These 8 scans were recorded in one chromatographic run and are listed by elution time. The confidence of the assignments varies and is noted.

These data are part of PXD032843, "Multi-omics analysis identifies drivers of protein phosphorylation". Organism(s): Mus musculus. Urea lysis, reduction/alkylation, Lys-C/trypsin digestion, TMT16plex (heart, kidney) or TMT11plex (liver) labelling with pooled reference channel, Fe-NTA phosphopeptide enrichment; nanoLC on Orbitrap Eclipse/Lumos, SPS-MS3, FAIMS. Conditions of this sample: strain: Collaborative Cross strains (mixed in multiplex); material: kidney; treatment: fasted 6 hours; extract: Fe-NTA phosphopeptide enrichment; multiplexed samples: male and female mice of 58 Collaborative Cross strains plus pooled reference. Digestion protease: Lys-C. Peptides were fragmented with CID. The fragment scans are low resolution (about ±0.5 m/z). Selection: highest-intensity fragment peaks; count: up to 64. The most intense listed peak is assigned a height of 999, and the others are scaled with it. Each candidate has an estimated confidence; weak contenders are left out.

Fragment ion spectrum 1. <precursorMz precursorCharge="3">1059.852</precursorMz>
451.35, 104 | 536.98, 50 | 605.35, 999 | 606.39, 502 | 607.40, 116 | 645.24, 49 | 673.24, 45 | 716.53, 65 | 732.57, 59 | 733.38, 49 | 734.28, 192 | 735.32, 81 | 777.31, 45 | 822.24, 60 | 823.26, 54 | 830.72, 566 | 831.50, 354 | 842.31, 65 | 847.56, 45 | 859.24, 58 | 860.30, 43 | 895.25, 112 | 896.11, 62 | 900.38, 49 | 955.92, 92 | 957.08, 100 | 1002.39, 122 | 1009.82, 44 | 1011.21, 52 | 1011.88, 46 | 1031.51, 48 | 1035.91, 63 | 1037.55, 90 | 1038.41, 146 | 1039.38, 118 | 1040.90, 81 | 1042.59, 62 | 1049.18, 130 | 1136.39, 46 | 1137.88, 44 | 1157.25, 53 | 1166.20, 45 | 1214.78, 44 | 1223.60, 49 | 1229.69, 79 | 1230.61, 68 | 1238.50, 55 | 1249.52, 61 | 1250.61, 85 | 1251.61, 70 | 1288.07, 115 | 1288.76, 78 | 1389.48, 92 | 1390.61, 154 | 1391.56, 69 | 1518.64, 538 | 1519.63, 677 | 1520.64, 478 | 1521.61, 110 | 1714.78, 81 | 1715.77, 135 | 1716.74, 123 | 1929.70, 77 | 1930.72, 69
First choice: [+304.2071]-DDLETS[+79.9663]SDAAEPVTINSNSLEPGK[+304.2071]
Certainty: 40%
Runners-up: [+304.2071]-DDLETSS[+79.9663]DAAEPVTINSNSLEPGK[+304.2071] (30%); [+304.2071]-DDLET[+79.9663]SSDAAEPVTINSNSLEPGK[+304.2071] (20%)
Too few site-determining ions to place the modification firmly.
Source protein: Lipopolysaccharide-responsive and beige-like anchor protein (Lrba, Q9ESE1)
Protein positions: 1044-1067
Species: Mus musculus
Fragment matches for the leading candidate: 451.35 = y1 | 605.35 = y3 | 734.28 = y4 | 847.56 = y5 | 1249.52 = y9 | 732.57 = y11^2 | 830.72 = y13^2 | 895.25 = y14^2 | 777.31 = b4 | 1389.48 = b10 | 1518.64 = b11 | 1714.78 = b13 | 1166.20 = b19^2 | 716.53 = y4-H2O | 1031.51 = y7-NH3 | 957.08 = y16-H2O^2 | 859.24 = b14-H3PO4^2 | 955.92 = b15-H2O^2 | 606.39 = y3 iso1 | 735.32 = y4 iso1

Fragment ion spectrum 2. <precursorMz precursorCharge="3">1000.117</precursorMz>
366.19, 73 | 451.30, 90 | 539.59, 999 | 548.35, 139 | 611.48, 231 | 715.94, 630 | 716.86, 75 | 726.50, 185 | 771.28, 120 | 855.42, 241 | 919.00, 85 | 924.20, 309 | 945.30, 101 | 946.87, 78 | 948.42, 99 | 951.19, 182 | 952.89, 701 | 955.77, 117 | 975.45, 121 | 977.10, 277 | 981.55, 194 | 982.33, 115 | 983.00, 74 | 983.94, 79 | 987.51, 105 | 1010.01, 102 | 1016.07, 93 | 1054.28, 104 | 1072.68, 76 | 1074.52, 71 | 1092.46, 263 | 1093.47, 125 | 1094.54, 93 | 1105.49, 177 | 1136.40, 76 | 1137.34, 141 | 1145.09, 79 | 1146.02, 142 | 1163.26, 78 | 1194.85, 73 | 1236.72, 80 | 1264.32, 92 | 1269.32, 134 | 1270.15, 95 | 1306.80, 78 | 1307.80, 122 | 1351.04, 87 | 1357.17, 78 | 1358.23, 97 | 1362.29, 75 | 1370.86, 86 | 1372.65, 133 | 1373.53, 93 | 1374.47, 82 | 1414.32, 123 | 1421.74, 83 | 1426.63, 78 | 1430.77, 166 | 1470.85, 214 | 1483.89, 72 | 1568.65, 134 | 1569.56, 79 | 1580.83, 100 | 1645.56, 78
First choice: [+304.2071]-GYTS[+79.9663]EDDTWEPEVHLEDC[+57.0215]K[+304.2071]
Certainty: 65%
Runners-up: [+304.2071]-GYT[+79.9663]SEDDTWEPEVHLEDC[+57.0215]K[+304.2071] (30%)
Too few site-determining ions to place the modification firmly.
Source protein: M-phase phosphoprotein 8 (Mphosph8, Q3TYA6)
Protein positions: 82-100
Species: Mus musculus
Fragment matches for the leading candidate: 451.30 = y1 | 611.48 = y2 | 726.50 = y3 | 855.42 = y4 | 1105.49 = y6 | 1430.77 = y9 | 715.94 = y9^2 | 924.20 = y12^2 | 981.55 = y13^2 | 1568.65 = b10 | 1016.07 = b14^2 | 1072.68 = b15^2 | 1137.34 = b16^2 | 1194.85 = b17^2 | 1569.56 = b10 iso1

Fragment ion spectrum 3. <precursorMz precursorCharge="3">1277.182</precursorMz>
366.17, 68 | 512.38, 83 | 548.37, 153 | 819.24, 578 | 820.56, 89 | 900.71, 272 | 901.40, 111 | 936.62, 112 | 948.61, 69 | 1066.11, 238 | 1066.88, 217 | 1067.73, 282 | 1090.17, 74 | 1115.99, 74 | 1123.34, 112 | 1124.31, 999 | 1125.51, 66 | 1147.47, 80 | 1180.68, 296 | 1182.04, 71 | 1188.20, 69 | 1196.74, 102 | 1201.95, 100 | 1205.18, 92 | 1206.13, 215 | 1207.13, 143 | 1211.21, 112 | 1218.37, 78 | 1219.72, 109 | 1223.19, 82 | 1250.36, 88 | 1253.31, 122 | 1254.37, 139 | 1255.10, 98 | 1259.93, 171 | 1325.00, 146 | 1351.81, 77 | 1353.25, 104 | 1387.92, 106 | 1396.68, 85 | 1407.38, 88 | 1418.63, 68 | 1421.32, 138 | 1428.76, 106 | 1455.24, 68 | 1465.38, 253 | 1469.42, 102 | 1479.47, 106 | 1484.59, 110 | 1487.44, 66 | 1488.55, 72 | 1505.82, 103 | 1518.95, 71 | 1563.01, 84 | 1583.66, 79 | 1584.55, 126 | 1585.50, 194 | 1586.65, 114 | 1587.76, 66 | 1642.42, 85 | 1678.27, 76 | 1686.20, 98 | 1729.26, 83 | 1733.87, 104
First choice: [+42.0106]-S[+79.9663]YPADDYESEAAYDPYAYPGDYDMHTGDPK[+304.2071]
Certainty: 45%
Runners-up: [+42.0106]-SY[+79.9663]PADDYESEAAYDPYAYPGDYDMHTGDPK[+304.2071] (20%); [+42.0106]-SYPADDYES[+79.9663]EAAYDPYAYPGDYDMHTGDPK[+304.2071] (15%); [+42.0106]-SYPADDY[+79.9663]ESEAAYDPYAYPGDYDMHTGDPK[+304.2071] (5%)
Too few site-determining ions to place the modification firmly.
Source protein: Eukaryotic translation initiation factor 3 subunit L (Eif3l, Q8QZY1)
Protein positions: 2-31
Species: Mus musculus
Fragment matches for the leading candidate: 548.37 = y2 | 819.24 = y12^2 | 900.71 = y13^2 | 1066.11 = y16^2 | 1123.34 = y17^2 | 1205.18 = y18^2 | 1729.26 = y28^2 | 1421.32 = b12 | 1584.55 = b13 | 1223.19 = b21-H2O^2 | 1387.92 = b24-H3PO4^2

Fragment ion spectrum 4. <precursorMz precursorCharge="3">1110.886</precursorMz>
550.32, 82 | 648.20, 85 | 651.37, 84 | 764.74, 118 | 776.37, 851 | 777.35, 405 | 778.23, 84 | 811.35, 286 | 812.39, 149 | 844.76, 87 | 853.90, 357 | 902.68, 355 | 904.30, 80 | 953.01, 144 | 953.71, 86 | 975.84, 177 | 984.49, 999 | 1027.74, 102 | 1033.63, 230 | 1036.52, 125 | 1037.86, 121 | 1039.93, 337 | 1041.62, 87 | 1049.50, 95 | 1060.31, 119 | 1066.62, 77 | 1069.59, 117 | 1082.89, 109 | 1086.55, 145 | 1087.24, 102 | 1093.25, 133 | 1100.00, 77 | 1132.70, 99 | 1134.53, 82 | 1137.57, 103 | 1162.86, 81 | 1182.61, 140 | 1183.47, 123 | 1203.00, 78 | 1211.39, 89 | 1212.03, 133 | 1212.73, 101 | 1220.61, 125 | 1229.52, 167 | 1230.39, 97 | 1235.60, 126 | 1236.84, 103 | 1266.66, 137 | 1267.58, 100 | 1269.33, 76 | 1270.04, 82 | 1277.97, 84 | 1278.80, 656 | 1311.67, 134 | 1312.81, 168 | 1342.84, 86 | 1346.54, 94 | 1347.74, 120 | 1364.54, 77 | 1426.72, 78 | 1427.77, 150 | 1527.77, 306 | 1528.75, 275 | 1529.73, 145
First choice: [+304.2071]-TQNQPPVLEDTPDNIETGS[+79.9663]VC[+57.0215]TK[+304.2071]V
Certainty: 75%
Runners-up: [+304.2071]-TQNQPPVLEDTPDNIETGSVC[+57.0215]T[+79.9663]K[+304.2071]V (15%)
Too few site-determining ions to place the modification firmly.
Source protein: Solute carrier family 23 member 1 (Slc23a1, Q9Z2J0)
Protein positions: 582-605
Species: Mus musculus
Fragment matches for the leading candidate: 550.32 = y2 | 651.37 = y3 | 811.35 = y4 | 1134.53 = y7 | 1235.60 = y8 | 1364.54 = y9 | 853.90 = y12^2 | 902.68 = y13^2 | 953.01 = y14^2 | 1229.52 = y19^2 | 1277.97 = y20^2 | 648.20 = b3 | 776.37 = b4 | 1069.59 = b7 | 1182.61 = b8 | 1311.67 = b9 | 1426.72 = b10 | 1527.77 = b11 | 984.49 = b15^2 | 1036.52 = y7-H3PO4 | 1137.57 = y8-H3PO4 | 1266.66 = y9-H3PO4 | 1269.33 = y20-H2O^2 | 1039.93 = b16-H2O^2 | 1212.03 = b20-H3PO4^2 | 777.35 = b4 iso1 | 812.39 = y4 iso1 | 1183.47 = b8 iso1 | 1267.58 = y9-H3PO4 iso1 | 1528.75 = b11 iso1

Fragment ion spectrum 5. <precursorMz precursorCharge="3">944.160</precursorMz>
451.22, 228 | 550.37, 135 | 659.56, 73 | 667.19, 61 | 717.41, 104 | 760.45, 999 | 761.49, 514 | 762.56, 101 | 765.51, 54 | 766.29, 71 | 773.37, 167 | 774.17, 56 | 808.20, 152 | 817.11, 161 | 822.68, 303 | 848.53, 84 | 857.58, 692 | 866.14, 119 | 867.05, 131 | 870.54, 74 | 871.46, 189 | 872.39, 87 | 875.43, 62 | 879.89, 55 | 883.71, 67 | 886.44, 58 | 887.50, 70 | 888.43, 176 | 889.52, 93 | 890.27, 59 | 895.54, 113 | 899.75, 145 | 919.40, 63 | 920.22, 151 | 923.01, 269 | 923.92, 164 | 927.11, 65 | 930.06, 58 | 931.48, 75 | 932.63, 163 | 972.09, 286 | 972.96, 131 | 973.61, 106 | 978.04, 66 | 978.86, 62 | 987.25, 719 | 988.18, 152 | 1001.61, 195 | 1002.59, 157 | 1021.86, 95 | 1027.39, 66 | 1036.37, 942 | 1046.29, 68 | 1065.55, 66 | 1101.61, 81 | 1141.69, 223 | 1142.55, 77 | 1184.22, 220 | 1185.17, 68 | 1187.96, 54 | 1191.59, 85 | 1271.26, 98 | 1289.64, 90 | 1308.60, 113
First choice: [+304.2071]-STSSAMGGS[+79.9663]HQDLSVIQPIVK[+304.2071]
Certainty: 80%
Runners-up: [+304.2071]-STSS[+79.9663]AMGGSHQDLSVIQPIVK[+304.2071] (5%); [+304.2071]-STS[+79.9663]SAMGGSHQDLSVIQPIVK[+304.2071] (5%)
Too few site-determining ions to place the modification firmly.
Source protein: Rab-3A-interacting protein (Rab3ip, Q68EF0)
Protein positions: 240-260
Species: Mus musculus
Fragment matches for the leading candidate: 451.22 = y1 | 550.37 = y2 | 760.45 = y4 | 888.43 = y5 | 1001.61 = y6 | 667.19 = b4 | 766.29 = b12^2 | 822.68 = b13^2 | 972.09 = b16^2 | 1036.37 = b17^2 | 870.54 = y5-H2O | 871.46 = y5-NH3 | 875.43 = y13-H3PO4^2 | 932.63 = y15-H3PO4^2 | 659.56 = b11-H3PO4^2 | 773.37 = b13-H3PO4^2 | 817.11 = b14-H3PO4^2 | 923.01 = b16-H3PO4^2 | 987.25 = b17-H3PO4^2 | 1141.69 = b20-H3PO4^2 | 866.14 = b14^2 or b15-H3PO4^2 | 761.49 = y4 iso1 | 872.39 = y5-NH3 iso1 | 889.52 = y5 iso1 | 1002.59 = y6 iso1

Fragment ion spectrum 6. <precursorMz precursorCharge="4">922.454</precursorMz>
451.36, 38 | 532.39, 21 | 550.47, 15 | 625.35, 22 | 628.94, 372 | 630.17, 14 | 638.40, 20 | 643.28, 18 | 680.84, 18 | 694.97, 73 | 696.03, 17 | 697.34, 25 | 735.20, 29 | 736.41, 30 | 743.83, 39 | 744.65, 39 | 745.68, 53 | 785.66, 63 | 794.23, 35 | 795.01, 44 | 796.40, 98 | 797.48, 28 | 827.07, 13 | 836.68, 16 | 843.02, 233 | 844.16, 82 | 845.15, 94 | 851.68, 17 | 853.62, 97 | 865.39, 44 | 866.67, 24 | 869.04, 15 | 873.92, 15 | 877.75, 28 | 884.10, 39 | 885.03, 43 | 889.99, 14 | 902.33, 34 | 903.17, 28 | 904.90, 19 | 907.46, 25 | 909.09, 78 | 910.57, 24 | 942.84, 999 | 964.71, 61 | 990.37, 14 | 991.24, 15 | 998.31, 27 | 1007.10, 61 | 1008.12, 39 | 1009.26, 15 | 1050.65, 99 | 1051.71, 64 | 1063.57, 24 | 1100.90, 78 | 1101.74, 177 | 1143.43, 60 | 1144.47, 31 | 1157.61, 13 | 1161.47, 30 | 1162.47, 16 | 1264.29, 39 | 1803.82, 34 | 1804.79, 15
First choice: [+304.2071]-M[+15.9949]SSAVS[+79.9663]PTPDITSEPPGYIYSSNFHAVK[+304.2071]
Certainty: 85%
Runners-up: [+304.2071]-M[+15.9949]SSAVSPT[+79.9663]PDITSEPPGYIYSSNFHAVK[+304.2071] (5%)
Too few site-determining ions to place the modification firmly.
Modifications: a TMTpro tag on the N-terminus, oxidation on M1, phosphorylation on S6 and a TMTpro tag on K28
Calculated mass: 3685.7872 Da
Intensity explained: 59%
Residues whose order the peaks leave open: M1-A4, P7-T8, P9-T12, P15-V27
Fragment matches for the leading candidate: 451.36 = y1 | 942.84 = y14^2 | 628.94 = y14^3 | 1007.10 = y15^2 | 1050.65 = y16^2 | 843.02 = y20^3 | 909.09 = y22^3 | 697.34 = b4 | 796.40 = b5 | 1161.47 = b8 | 1803.82 = b14 | 865.39 = b6-H3PO4 | 1063.57 = b8-H3PO4 | 1143.43 = b8-H2O | 853.62 = b14-H3PO4^2 | 797.48 = b5 iso1 | 1144.47 = b8-H2O iso1 | 1162.47 = b8 iso1 | 1804.79 = b14 iso1

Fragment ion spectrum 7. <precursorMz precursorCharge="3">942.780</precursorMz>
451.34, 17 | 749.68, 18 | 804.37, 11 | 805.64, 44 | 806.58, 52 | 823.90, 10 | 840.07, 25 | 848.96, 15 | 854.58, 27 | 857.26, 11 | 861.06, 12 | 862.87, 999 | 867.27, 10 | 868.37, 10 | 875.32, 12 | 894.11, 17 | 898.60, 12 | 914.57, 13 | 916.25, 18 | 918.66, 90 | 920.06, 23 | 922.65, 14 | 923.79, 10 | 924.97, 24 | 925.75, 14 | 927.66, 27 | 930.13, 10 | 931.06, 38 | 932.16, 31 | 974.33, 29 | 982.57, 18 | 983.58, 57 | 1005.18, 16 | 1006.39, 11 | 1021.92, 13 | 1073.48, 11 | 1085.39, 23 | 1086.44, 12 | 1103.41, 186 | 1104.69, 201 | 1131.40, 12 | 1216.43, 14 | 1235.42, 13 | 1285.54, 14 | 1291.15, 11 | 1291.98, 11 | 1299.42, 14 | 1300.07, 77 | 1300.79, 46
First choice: [+304.2071]-MLSHDPDPNGELLPGS[+79.9663]PTPEEPI
Certainty: 60%
Runners-up: [+304.2071]-MLSHDPDPNGELLPGSPT[+79.9663]PEEPI (30%)
Too few site-determining ions to place the modification firmly.
Fragment matches for the leading candidate: 1103.41 = y10 | 862.87 = b13^2 | 1300.07 = b21^2 | 1085.39 = y10-H2O | 974.33 = b16-H3PO4^2 | 1086.44 = y10-H2O iso1

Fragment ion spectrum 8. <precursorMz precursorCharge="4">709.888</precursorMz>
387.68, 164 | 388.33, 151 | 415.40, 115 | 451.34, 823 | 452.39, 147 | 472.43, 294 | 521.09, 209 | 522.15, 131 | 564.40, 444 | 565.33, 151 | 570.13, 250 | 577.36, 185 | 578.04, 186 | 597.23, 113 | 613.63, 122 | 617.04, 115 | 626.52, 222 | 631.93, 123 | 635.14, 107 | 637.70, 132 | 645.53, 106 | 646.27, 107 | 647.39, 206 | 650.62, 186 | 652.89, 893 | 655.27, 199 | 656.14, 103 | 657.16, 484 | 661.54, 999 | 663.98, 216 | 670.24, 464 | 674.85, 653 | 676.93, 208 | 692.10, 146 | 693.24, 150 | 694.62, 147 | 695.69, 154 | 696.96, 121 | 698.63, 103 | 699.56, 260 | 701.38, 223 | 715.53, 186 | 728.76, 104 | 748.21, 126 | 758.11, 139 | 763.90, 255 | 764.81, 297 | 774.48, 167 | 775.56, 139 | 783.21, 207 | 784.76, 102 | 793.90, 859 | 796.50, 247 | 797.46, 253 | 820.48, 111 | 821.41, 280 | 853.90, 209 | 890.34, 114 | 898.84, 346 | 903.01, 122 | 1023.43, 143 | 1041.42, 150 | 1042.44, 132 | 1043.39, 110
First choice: [+304.2071]-NEVS[+79.9663]LNPLPLATEEGNPLLK[+304.2071]
Certainty: 90%
Modifications: a TMTpro tag on the N-terminus, phosphorylation on S4 and a TMTpro tag on K20
Calculated mass: 2835.5280 Da
Intensity explained: 28%
Source protein: Neutral amino acid transporter B(0) (Slc1a5, P51912)
Protein positions: 515-534
Species: Mus musculus
Residues whose order the peaks leave open: N1-V3, S4-N6, P7-L8, P9-A11, T12-N16, P17-L18
Fragment matches: 451.34 = y1 | 564.40 = y2 | 774.48 = y4 | 652.89 = y9^2 | 793.90 = y12^2 | 898.84 = y14^2 | 647.39 = b3 | 1041.42 = b6 | 452.39 = y1 iso1 | 565.33 = y2 iso1